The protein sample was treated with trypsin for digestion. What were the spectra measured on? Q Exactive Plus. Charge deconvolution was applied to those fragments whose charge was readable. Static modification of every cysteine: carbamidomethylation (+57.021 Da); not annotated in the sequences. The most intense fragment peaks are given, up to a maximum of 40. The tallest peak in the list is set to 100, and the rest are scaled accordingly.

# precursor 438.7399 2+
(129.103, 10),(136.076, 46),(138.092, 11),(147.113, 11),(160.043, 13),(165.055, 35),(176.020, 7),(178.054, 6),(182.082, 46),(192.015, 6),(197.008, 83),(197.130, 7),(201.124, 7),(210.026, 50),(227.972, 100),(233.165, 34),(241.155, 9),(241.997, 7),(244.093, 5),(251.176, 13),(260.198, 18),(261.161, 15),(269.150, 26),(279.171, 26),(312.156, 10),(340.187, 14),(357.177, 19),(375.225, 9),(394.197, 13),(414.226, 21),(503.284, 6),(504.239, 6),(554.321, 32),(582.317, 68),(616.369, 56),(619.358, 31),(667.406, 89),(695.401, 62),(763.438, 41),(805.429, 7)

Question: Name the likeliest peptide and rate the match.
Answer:
* AWRPALY	98%

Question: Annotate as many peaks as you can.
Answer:
ion	m/z
a6	667.406
b5	582.317
b6	695.401
y1	182.082
Imm-Y	136.076
a5	554.321
y5	619.358
b3	414.226

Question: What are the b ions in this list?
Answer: b3, b5 and b6.

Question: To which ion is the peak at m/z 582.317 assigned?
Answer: You are looking at b5 at m/z 582.317, which corresponds to the first 5 residues (AWRPA), charge 1+.

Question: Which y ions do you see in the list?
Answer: y1 and y5.

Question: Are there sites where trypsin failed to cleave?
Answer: It has none.